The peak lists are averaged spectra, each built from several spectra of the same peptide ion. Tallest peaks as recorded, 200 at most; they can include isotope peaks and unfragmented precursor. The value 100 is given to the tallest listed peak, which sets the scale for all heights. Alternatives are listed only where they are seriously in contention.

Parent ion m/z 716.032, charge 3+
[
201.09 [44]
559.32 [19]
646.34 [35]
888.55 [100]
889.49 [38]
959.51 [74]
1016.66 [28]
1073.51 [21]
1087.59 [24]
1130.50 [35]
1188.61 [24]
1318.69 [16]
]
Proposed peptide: IEQQSDEQTKAEIMQVLR (prob. 90%)
Modified residues: none | Molecular formula: C89H152N26O33S | Cleavages seen: 5 of 17 | Protein match: Polyamine oxidase 1 (MPAO1, O64411) | Protein positions: 385-402 | Taxon: Zea mays
Interpreted peaks: y5 = 646.34, y8 = 959.51, y9 = 1087.59, y10 = 1188.61, y17(2+) = 1016.66, y7 or y15(2+) = 888.55

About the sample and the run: Sample organism: Zea mays. Fragmentation technique: HCD. Fragment masses are of low resolution, good to about 0.5 m/z.